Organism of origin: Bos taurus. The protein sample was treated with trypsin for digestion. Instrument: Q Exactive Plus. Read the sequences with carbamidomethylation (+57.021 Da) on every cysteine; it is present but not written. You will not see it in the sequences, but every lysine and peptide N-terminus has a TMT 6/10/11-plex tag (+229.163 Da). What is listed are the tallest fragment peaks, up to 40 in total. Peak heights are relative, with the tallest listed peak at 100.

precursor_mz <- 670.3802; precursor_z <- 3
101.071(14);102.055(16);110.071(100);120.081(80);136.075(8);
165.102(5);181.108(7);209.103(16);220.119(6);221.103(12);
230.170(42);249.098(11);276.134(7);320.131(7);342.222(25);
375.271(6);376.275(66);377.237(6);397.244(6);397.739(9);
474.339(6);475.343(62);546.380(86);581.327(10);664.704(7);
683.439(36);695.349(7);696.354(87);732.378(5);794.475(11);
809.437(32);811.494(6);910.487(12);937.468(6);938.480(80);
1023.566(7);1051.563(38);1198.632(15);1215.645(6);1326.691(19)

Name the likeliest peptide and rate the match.
FGFDIELFQHAVK
Match confidence: high

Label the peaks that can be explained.
101.071 Q immonium, 102.055 E immonium, 110.071 H immonium, 120.081 F immonium, 181.108 internal-HA-CO, 209.103 internal-HA, 230.170 tag ion, 276.134 internal-FQ, 342.222 y4++, 376.275 y1+, 377.237 b1+, 397.739 y5-NH3++, 475.343 y2+, 546.380 y3+, 581.327 b3+, 664.704 parent-NH3+++, 683.439 y4+, 696.354 b4+, 732.378 b10++, 794.475 y5-NH3+, 809.437 b5+, 811.494 y5+, 910.487 a6+, 938.480 b6+, 1023.566 a7+, 1051.563 b7+, 1198.632 b8+, 1326.691 b9+

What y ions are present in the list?
y1, y2, y3, y4 and y5.

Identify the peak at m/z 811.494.
mz=811.494; ion=y5+; description=the last 5 residues (QHAVK), charge 1+

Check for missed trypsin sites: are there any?
None.